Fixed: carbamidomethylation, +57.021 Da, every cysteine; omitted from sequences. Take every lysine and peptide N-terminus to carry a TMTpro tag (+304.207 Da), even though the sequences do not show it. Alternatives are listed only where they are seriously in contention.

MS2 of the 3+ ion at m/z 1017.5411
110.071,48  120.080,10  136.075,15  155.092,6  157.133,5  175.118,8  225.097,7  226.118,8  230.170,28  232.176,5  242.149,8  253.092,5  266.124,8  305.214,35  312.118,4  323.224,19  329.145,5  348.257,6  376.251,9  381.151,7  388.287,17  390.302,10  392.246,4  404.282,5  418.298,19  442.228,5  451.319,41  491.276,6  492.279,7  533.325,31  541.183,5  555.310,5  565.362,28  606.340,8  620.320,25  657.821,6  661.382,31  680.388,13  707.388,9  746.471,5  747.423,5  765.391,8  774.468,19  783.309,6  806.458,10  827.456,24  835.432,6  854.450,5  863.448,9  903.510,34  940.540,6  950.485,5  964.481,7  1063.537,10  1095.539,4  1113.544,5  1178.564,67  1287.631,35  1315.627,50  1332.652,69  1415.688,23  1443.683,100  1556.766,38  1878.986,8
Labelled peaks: b9 = 1443.683, b7 = 1178.564, b8 = 1315.627, Imm-H = 110.071, y1 = 451.319, b10 = 1556.766, tag ion = 305.214, a8 = 1287.631, b5 = 903.510, b2 = 533.325, b3 = 661.382, y2 = 565.362, y4 = 827.456, a9 = 1415.688, b1 = 418.298, b4 = 774.468, y3 = 680.388, Imm-F = 120.080, b6 = 1063.537, a1 = 390.302, int(QL) = 242.149, int(HQ) = 266.124, int(DHQ) = 381.151, int(DH-CO) = 225.097, y5 = 940.540, b11(2+) = 835.432, a4 = 746.471, int(QEA) = 329.145, int(IQEA) = 442.228, int(CDHQ) = 541.183, int(DH) = 253.092
Proposed peptide: IDQLECDHQLIQEALIFDNK - 99%
Modifications: only the fixed ones
Share of listed intensity explained: 68%
Species: Mus musculus

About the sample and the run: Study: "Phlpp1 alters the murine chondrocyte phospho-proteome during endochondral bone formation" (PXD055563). Sampled organism(s): Mus musculus. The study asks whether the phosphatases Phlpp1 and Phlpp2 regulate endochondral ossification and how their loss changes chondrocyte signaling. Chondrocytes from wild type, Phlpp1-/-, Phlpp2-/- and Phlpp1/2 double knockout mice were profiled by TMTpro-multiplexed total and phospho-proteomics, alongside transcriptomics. Sample conditions: material: chondrocytes; extract: total protein (unenriched); fraction: 12. The digestion used trypsin. Instrument | Orbitrap Fusion Lumos.